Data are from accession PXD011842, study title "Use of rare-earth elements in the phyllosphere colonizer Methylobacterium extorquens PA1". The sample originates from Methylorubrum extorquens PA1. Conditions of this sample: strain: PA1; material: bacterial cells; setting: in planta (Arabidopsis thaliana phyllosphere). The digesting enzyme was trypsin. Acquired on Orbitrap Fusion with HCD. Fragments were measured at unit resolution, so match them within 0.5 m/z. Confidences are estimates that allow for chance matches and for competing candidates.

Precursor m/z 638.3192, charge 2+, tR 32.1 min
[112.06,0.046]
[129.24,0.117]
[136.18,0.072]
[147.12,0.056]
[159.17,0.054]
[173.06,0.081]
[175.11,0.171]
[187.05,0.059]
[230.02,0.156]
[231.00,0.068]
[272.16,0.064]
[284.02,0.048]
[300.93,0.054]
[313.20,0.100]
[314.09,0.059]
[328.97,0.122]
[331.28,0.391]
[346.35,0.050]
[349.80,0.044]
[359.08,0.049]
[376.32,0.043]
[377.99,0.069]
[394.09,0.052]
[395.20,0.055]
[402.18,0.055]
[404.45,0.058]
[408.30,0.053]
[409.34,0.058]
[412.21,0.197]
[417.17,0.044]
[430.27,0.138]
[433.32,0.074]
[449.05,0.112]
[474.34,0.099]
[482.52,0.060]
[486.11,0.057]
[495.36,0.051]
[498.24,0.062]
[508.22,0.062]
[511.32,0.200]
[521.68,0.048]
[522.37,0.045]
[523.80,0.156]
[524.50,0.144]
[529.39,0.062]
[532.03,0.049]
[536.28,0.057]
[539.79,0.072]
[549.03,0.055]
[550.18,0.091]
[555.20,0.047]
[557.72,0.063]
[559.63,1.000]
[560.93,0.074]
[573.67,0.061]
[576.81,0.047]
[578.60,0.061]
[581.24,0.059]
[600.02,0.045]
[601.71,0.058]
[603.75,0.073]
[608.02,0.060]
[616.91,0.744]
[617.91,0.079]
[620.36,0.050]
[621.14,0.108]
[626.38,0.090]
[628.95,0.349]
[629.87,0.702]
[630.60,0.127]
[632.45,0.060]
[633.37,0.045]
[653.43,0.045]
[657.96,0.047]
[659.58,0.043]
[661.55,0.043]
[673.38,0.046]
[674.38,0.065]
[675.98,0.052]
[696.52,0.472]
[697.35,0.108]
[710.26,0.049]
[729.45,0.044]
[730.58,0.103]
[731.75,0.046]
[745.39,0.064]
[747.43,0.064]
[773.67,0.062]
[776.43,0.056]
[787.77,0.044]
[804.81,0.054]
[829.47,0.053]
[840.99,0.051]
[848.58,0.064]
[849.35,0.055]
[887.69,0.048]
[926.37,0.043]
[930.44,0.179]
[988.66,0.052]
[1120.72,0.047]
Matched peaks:
175.11 → y(1)
331.28 → y(2)
747.43 → y(6)
474.34 → y(8)^2
523.80 → y(9)^2
559.63 → y(10)^2
159.17 → b(1)
230.02 → b(2)
328.97 → b(3)
430.27 → b(4)
313.20 → y(2)-H2O
930.44 → y(8)-NH3
412.21 → b(4)-H2O
511.32 → b(5)-H2O
402.18 → a(4)
628.95 → parent-H2O^2
Proposed sequence: (carb)-DAVTVAETDRR (confidence 0.85); alternatively other (confidence 0.15)
Mods: carbamylation on the N-terminus
Elemental formula: C50H86N18O21
Mass error: +1.8 ppm
Cleavages seen: 7 of 10
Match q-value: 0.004
Order not shown by the fragments: A6-D9